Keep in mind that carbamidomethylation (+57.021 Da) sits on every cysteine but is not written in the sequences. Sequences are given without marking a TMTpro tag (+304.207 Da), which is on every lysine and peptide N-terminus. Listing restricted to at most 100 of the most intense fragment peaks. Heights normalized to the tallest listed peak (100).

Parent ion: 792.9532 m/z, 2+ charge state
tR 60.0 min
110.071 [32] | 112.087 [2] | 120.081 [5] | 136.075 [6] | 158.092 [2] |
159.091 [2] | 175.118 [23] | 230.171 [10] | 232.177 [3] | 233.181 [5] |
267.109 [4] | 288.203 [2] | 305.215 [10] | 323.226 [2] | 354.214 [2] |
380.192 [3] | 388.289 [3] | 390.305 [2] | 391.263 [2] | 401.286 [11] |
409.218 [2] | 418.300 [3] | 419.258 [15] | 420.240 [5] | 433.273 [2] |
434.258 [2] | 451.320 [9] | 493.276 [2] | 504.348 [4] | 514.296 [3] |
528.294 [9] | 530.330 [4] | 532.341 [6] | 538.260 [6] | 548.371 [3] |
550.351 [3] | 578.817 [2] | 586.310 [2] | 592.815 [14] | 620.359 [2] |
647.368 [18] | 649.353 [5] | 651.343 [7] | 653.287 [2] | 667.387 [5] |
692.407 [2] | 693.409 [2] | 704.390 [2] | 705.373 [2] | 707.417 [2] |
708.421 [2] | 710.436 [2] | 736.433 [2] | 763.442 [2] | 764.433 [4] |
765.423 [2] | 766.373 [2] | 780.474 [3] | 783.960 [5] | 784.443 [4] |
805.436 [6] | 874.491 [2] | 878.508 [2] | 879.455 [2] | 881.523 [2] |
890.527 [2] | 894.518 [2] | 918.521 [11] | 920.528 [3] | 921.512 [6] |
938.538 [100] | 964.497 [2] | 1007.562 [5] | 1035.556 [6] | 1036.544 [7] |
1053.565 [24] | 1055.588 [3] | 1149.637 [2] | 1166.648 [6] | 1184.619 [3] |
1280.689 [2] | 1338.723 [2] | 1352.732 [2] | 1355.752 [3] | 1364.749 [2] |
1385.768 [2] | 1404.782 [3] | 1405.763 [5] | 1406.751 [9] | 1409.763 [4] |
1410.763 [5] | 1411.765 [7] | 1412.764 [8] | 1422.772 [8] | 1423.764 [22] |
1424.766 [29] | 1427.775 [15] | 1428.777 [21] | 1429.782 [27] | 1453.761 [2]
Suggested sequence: NLN[Deamidated]GTLHELLR (confidence 99%)
Chemical formula: C63[13C]7H118N18[15N]2O21
Calculated mass: 1583.8956 Da
Error: -2.4 ppm
Explained intensity: 55%
Bonds covered: 10 of 10
Protein match: Delta-1-pyrroline-5-carboxylate synthase (ALDH18A1, P54886)
Residues: 202-212
Organism: Homo sapiens
Observed mass: 1583.892 Da
Peak labels:
ion	m/z
y1	175.12
y2	288.20
y3	401.29
y4	530.33
y5	667.39
y6	780.47
y7	881.52
y8	938.54
y9	1053.57
y10	1166.65
b1	419.26
b2	532.34
b3	647.37
b4	704.39
b5	805.44
b6	918.52
b7	1055.59
b7^2	528.29
b8	1184.62
b8^2	592.82
b9^2	649.35
y1-NH3	158.09
y6-NH3	763.44
y8-H2O	920.53
y8-NH3	921.51
y9-H2O	1035.56
y9-NH3	1036.54
y10-NH3	1149.64
b9-NH3	1280.69
a1	391.26
a2	504.35
a6	890.53
parent-NH3^2	784.44
internal HE	267.11
internal LHE	380.19
internal GTLH	409.22
internal LHEL	493.28
Imm-H	110.07
Imm-R-NH3	112.09
tag ion	305.22

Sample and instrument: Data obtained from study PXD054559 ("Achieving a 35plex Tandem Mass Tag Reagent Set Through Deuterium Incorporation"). Sample organism: Homo sapiens. Peptides were produced with trypsin as the protease. The peptide ions were fragmented by HCD.